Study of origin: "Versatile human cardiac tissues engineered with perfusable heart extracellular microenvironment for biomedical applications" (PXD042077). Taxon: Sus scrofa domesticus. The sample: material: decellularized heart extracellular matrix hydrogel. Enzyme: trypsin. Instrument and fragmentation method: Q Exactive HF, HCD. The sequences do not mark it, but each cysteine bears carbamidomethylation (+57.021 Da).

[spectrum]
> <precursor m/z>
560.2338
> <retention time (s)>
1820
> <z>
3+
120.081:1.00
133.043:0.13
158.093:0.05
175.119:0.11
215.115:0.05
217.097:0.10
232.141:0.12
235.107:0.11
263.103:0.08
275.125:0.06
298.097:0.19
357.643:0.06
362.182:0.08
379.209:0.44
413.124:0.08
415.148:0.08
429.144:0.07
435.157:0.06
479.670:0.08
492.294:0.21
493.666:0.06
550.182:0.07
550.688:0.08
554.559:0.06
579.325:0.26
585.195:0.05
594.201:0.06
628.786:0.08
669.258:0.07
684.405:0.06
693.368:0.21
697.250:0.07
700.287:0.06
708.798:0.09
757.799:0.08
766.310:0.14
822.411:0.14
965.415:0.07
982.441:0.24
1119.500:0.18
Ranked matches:
#1 FDCHHCENSLFGR | high, 99%
Calculated monoisotopic mass: 1677.6776 Da | Precursor error: +1.1 ppm | Share of listed intensity explained: 93% | Bonds covered: 12 of 12 | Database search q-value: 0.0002 | Precursor neutral mass: 1677.680 Da
Identified fragments: imm F at 120.081, y3 at 379.209, y5 at 579.325, y8 at 982.441, y6 at 693.368, y4 at 492.294, internal-CH at 298.097, y9 at 1119.500, y7 at 822.411, y12^2+ at 766.310, imm C(cam) at 133.043, y2 at 232.141, y1 at 175.119, a2 at 235.107, y11^2+ at 708.798, y10^2+ at 628.786, internal-DCH at 413.124, b8^2+ at 550.688, b2 at 263.103, y12-NH3^2+ at 757.799, y3-NH3 at 362.182, a5 at 669.258, b5 at 697.250, y8-NH3 at 965.415, b6^2+ at 429.144, internal-DCHH at 550.182, internal-CHH at 435.157, b7^2+ at 493.666, internal-HH at 275.125, parent-NH3^3+ at 554.559, b9^2+ at 594.201, y11-NH3^2+ at 700.287, y1-NH3 at 158.093, b9-H2O^2+ at 585.195, y2-NH3 at 215.115